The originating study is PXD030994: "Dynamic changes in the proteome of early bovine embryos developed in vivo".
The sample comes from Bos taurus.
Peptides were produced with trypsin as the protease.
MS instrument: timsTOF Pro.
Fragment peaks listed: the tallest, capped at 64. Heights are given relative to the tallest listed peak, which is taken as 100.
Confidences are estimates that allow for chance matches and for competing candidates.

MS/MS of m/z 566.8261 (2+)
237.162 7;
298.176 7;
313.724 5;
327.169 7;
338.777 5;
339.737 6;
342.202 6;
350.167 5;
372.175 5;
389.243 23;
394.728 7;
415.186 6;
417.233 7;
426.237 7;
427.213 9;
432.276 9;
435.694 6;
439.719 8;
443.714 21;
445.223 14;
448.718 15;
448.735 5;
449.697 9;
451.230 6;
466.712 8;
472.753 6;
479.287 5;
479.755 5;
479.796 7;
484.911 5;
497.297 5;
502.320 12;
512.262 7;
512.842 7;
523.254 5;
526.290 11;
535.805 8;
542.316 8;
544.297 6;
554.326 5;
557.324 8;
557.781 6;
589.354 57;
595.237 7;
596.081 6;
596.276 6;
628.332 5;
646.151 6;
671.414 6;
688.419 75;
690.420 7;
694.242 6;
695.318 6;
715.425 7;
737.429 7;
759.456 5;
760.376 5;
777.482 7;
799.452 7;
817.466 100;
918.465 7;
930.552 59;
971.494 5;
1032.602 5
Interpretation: TTLEVSLLEK [99%]
Elemental formula: C50H89N11O18
Mass error: -0.9 ppm
Cleavages seen: 6 of 9
Protein match: Proteasome assembly chaperone 1 (PSMG1, Q0P5F2)
Position in protein: 56-65
Species: Bos taurus
Measured neutral mass: 1131.638 Da
Annotation:
237.162 7 ?;
298.176 7 b3-18;
313.724 5 ?;
327.169 7 ?;
338.777 5 ?;
339.737 6 ?;
342.202 6 int. LEV;
350.167 5 ?;
372.175 5 ?;
389.243 23 y3;
394.728 7 ?;
415.186 6 ?;
417.233 7 a4;
426.237 7 ?;
427.213 9 b4-18;
432.276 9 ?;
435.694 6 ?;
439.719 8 ?;
443.714 21 ?;
445.223 14 b4;
448.718 15 ?;
448.735 5 ?;
449.697 9 ?;
451.230 6 ?;
466.712 8 ?;
472.753 6 ?;
479.287 5 ?;
479.755 5 ?;
479.796 7 ?;
484.911 5 ?;
497.297 5 ?;
502.320 12 y4;
512.262 7 ?;
512.842 7 ?;
523.254 5 ?;
526.290 11 b5-18;
535.805 8 ?;
542.316 8 ?;
544.297 6 b5;
554.326 5 ?;
557.324 8 ?;
557.781 6 ?;
589.354 57 y5;
595.237 7 ?;
596.081 6 ?;
596.276 6 ?;
628.332 5 ?;
646.151 6 ?;
671.414 6 ?;
688.419 75 y6;
690.420 7 ?;
694.242 6 ?;
695.318 6 ?;
715.425 7 ?;
737.429 7 ?;
759.456 5 ?;
760.376 5 ?;
777.482 7 ?;
799.452 7 y7-18;
817.466 100 y7;
918.465 7 ?;
930.552 59 y8;
971.494 5 ?;
1032.602 5 ?